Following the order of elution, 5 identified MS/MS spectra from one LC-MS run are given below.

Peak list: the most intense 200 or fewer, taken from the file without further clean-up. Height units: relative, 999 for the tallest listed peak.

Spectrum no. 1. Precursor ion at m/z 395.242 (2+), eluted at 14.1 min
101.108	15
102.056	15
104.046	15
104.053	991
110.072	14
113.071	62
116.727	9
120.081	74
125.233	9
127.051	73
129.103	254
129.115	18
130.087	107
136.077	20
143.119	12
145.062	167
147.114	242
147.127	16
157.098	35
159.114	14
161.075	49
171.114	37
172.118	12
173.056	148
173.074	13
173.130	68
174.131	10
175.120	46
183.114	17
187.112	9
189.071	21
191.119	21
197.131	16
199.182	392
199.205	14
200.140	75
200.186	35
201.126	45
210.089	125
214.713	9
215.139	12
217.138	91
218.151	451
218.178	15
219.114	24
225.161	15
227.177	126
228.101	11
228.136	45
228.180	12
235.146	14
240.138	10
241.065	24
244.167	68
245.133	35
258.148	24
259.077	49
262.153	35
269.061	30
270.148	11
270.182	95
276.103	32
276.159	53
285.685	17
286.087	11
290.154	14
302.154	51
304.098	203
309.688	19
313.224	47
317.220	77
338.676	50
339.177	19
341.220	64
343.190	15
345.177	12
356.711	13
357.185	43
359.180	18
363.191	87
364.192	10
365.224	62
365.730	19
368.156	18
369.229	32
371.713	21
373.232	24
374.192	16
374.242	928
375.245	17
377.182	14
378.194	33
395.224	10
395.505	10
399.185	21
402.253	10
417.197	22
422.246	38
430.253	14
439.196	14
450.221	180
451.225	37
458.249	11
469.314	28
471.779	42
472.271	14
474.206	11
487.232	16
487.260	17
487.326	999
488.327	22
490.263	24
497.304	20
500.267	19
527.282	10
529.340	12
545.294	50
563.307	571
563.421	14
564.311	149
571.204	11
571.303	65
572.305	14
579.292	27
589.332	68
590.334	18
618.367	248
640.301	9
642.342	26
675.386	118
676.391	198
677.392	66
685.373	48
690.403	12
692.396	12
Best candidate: LLLSSEK
Est. probability: 99%
Annotated peaks:
563.31 → y5
199.18 → a2
129.10 → y1-H2O
147.11 → y1
676.39 → y6
450.22 → y4
564.31 → y5 M+1
227.18 → b2
130.09 → y1-NH3
363.19 → y3
677.39 → y6 M+1
276.16 → y2
545.29 → y5-H2O
451.23 → y4 M+1
200.19 → a2 M+1
258.15 → y2-H2O
101.11 → immonium K
102.06 → immonium E
345.18 → y3-H2O
228.18 → b2 M+1
364.19 → y3 M+1
Likely interfering peptide: DGMIGVAK, charge 2, m/z 395.71; its peaks: b2 173.06, y2 218.15, b3 304.10, y3 317.22, y4 374.24, b5 474.21, y5 487.33, y6 618.37, y7 675.39

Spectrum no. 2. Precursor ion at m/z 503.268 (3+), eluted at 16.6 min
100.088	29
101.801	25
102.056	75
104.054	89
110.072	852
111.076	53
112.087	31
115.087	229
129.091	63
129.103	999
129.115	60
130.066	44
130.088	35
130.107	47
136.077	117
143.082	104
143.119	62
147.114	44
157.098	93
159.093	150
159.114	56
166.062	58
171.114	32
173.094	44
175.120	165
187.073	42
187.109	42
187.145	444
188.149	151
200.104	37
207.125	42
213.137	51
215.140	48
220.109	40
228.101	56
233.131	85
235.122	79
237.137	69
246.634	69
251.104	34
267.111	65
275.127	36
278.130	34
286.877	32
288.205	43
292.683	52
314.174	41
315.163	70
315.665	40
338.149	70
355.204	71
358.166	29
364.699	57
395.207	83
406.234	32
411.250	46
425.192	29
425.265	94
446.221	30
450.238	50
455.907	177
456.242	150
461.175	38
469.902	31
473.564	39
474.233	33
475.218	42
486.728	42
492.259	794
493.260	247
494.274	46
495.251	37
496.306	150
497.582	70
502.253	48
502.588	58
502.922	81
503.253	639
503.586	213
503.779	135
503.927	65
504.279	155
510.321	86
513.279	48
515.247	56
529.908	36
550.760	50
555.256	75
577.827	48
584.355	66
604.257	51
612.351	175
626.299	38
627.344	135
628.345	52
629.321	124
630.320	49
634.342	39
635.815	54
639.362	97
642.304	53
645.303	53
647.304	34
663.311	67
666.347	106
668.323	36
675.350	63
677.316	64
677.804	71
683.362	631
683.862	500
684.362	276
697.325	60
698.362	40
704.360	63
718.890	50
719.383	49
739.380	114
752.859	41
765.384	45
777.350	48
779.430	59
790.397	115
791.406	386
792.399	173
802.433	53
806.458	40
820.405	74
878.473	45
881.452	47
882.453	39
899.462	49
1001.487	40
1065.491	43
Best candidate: AAPDRADLAMAHIR
Est. probability: 99%
Annotated peaks:
110.07 → immonium H
683.36 → y12++
683.86 → y12++ M+1
684.36 → y12++ M+2
115.09 → a2
455.91 → y12+++
792.40 → b8-H2O
175.12 → y1
456.24 → y12+++ M+1
496.31 → y4
627.34 → y5
143.08 → b2
425.27 → y3
104.05 → immonium M
555.26 → internal PDRAD
129.12 → immonium R
697.33 → b7
111.08 → immonium H M+1
628.35 → y5 M+1
213.14 → y3++
881.45 → b9
288.21 → y2
314.17 → y5++
882.45 → b9 M+1
406.23 → y7++
112.09 → immonium R-NH3

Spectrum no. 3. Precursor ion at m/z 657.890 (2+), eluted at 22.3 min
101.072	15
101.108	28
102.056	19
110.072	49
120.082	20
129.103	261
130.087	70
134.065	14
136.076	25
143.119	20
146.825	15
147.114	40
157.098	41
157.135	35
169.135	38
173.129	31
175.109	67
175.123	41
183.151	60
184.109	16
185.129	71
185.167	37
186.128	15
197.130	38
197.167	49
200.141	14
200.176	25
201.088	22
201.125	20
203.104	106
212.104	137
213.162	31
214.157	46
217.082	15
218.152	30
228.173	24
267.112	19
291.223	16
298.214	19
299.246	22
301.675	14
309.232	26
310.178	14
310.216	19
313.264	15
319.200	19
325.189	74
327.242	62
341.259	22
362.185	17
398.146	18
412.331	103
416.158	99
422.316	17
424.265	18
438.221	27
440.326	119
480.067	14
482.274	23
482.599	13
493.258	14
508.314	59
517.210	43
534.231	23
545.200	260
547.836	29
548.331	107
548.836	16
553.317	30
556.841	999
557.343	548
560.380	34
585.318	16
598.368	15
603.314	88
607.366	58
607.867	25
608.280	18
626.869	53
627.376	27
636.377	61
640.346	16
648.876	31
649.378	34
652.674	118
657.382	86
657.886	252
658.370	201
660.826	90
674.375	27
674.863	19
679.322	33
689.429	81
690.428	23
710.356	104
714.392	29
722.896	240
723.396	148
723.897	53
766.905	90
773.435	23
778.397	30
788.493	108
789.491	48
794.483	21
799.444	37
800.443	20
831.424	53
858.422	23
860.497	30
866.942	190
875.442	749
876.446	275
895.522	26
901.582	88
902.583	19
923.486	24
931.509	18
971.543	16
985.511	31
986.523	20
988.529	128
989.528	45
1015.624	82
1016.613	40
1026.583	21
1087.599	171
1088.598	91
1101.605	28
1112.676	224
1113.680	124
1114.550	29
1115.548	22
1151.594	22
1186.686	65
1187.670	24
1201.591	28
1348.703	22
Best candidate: TTPNLVEKLTAK
Est. probability: 99%
Annotated peaks:
556.84 → y10++
557.34 → y10++ M+1
129.10 → y1-H2O
657.89 → prec++
1112.68 → y10
1113.68 → y10 M+1
788.49 → y7
548.33 → y10-NH3++
203.10 → b2
901.58 → y8
1015.62 → y9
689.43 → y6
325.19 → internal PNL
130.09 → y1-NH3
175.11 → a2
508.31 → y9++
607.37 → y11++
789.49 → y7 M+1
147.11 → y1
560.38 → y5
649.38 → prec-NH3++
218.15 → y2
547.84 → y10-H2O++
101.11 → immonium K
607.87 → y11++ M+1
690.43 → y6 M+1
201.13 → y2-NH3
902.58 → y8 M+1
102.06 → immonium E
319.20 → y3
548.84 → y10-NH3++ M+1
200.14 → y2-H2O

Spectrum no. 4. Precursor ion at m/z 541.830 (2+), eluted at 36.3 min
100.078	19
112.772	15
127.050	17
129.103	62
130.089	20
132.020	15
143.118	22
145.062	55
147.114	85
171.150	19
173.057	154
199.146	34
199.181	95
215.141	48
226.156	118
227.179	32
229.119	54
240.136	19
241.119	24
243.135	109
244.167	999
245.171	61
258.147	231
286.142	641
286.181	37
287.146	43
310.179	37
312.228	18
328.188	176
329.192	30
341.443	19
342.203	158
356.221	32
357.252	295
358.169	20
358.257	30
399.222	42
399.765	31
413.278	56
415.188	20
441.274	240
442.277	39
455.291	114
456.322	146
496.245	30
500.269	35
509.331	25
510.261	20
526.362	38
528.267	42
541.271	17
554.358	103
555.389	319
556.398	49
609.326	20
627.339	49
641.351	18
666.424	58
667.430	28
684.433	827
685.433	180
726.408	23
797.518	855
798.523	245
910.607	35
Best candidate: DGLLEVVLPK
Est. probability: 99%
Annotated peaks:
244.17 → y2
797.52 → y7
684.43 → y6
286.14 → b3
555.39 → y5
357.25 → y3
798.52 → y7 M+1
441.27 → internal LEVV
258.15 → a3
685.43 → y6 M+1
328.19 → internal EVV
342.20 → internal LEV
173.06 → b2
456.32 → y4
226.16 → y2-H2O
455.29 → internal LLEV
243.14 → internal LE
199.18 → internal LL-CO
147.11 → y1
129.10 → y1-H2O
245.17 → y2 M+1
666.42 → y6-H2O
145.06 → a2
229.12 → internal EV
627.34 → b6
215.14 → internal LE-CO
287.15 → b3 M+1
399.22 → b4
528.27 → b5
442.28 → internal LEVV M+1
310.18 → internal EVV-H2O
910.61 → y8
199.15 → internal VV
356.22 → internal LLE
227.18 → internal LL
358.26 → y3 M+1
329.19 → internal EVV M+1
667.43 → y6-H2O M+1
726.41 → b7
510.26 → b5-H2O
130.09 → y1-NH3
609.33 → b6-H2O
171.15 → internal VV-CO
312.23 → internal VVL

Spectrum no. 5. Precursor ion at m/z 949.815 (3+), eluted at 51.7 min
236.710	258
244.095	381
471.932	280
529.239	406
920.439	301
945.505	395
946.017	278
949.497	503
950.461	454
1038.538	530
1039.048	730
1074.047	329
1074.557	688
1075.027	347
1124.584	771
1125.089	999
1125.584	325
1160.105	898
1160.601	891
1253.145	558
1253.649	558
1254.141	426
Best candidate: AGDVWATAWGNVRPSWFLQMASAAVR
Est. probability: 90%
Annotated peaks:
1125.09 → y20++ M+1
1160.11 → y21++
1160.60 → y21++ M+1
1124.58 → y20++
1039.05 → y18++ M+1
1074.56 → y19++ M+1
1253.65 → y22++ M+1
1253.15 → y22++
1038.54 → y18++
1254.14 → y22++ M+2
529.24 → b5
945.51 → y17++
244.10 → b3
1074.05 → y19++
1125.58 → y20++ M+2

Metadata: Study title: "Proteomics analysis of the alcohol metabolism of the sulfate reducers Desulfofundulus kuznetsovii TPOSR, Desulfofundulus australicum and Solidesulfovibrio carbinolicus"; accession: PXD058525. Sample details: material: cells; genotype: wild type; treatment: electron donor: ethanol; dose: 20 mM; medium: sulfate basal medium with cobalt and vitamin B12; time: mid-exponential phase. Proteolysis was carried out with trypsin. The fragmentation method was HCD, and the measurements were made on Orbitrap Exploris 480.